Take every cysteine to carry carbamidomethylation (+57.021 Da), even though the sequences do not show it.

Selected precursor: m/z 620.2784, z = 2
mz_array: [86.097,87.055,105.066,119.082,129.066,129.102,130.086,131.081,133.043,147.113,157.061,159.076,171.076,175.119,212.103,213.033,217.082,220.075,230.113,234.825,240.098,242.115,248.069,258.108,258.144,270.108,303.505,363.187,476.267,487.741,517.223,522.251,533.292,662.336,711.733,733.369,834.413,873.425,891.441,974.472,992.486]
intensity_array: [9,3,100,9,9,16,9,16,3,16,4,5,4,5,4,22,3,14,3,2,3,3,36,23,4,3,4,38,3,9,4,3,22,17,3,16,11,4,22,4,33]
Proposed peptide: SCTGTAEGISEK - very high
Modifications: only the fixed ones | Theoretical neutral mass: 1238.5449 Da | Intensity explained: 66% | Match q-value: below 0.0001 | Protein match: NAD(P)-binding domain-containing protein (LOC100802919, A0A0R0HG02) | Organism: Glycine max | Measured neutral mass: 1238.542 Da | Stretches of unproven order: S1-C2, S10-E11
Ion assignments: y1 (147.113), y3 (363.187), y4 (476.267), y5 (533.292), y6 (662.336), y7 (733.369), y8 (834.413), y9 (891.441), y10 (992.486), b2 (248.069), y1-H2O (129.102), y1-NH3 (130.086), y2-H2O (258.144), y9-H2O (873.425), y10-H2O (974.472), y10-H2O 2+ (487.741), a2 (220.075), int(TG-CO) (131.081), int(TG) (159.076), int(GTA-H2O) (212.103), int(SE) (217.082), int(GTA) (230.113), int(AEG-H2O) (240.098), int(AEG) (258.108), L/I immonium (86.097), C(cam) immonium (133.043)

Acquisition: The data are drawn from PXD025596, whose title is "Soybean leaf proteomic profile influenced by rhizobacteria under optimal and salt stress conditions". Species of origin: Glycine max. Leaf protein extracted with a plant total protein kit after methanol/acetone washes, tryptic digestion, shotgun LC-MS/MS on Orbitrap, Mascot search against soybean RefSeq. Recorded for this sample: material: leaf; setting: growth chamber, vermiculite; time: 28 days after planting. Digestion enzyme: trypsin. Mass spectrometer used: Q Exactive HF.